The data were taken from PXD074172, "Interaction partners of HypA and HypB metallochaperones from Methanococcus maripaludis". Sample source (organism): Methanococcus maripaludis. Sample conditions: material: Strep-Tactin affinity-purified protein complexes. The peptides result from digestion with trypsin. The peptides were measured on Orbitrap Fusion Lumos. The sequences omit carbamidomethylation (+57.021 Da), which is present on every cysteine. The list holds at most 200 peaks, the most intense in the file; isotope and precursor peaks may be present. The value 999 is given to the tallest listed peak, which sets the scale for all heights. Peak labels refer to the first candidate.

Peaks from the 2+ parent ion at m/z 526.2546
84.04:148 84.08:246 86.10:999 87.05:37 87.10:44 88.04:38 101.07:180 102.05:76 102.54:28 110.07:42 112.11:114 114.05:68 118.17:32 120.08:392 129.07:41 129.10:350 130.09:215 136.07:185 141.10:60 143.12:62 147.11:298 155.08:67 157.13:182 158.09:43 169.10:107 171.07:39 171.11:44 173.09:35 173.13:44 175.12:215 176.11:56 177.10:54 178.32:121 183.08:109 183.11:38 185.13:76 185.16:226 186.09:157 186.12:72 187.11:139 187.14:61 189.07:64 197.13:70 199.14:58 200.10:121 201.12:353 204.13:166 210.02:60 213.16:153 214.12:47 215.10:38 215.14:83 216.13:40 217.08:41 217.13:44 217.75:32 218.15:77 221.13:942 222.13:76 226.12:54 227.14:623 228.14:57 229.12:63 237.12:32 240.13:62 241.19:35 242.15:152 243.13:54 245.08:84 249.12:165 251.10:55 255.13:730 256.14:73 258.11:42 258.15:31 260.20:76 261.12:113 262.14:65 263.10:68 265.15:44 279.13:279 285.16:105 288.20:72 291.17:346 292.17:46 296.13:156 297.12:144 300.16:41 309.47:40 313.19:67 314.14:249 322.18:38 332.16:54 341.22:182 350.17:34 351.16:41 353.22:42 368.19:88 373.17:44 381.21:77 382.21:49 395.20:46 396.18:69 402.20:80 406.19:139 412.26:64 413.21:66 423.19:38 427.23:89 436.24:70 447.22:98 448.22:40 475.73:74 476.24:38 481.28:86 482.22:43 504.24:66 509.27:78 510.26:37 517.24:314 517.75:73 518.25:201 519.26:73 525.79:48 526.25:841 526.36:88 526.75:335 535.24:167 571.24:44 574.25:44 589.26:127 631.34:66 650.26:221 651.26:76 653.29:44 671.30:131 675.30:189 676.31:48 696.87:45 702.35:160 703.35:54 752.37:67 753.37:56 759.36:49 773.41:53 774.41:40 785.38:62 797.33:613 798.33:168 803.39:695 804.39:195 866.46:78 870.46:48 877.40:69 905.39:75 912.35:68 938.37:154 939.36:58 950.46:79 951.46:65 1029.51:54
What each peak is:
- y1 +K, 147.11
- y2 +A, 218.15
- y3 +Y, 381.21
- y5 +AD(na), 589.26
- y6 +I, 702.35
- y7 +T, 803.39
- y7 2+, 402.20
- y8 +F, 950.46
- y8 2+, 475.73
- b2 +TF, 249.12
- b3 +T, 350.17
- b6 +IAD(na), 671.30
- b8 +YA, 905.39
- y1-H2O, 129.10
- y1-NH3, 130.09
- y2-NH3, 201.12
- y4-NH3 2+, 251.10
- y7-H2O, 785.38
- b3-H2O, 332.16
- b6-H2O, 653.29
- a2, 221.13
- a8, 877.40
- prec-NH3 2+, 517.75
- prec 2+, 526.25
- immonium K-NH3, 84.08
- immonium L/I, 86.10
- immonium F, 120.08
- immonium Y, 136.07
- immonium L/I isotope, 87.10
- a2 isotope, 222.13
- prec 2+ isotope, 526.75
- y6 isotope, 703.35
- y7 isotope, 804.39
- y8 isotope, 951.46
Top candidate: TFTIADYAK plus a sodium ion in place of a proton (+21.982 Da), site not determined - 90%
Protein match: S-layer protein (TIGR01564 family) (HNP90_001164, A0A7J9PGB5) | Protein positions: 417-425 | Protein's organism: Methanococcus maripaludis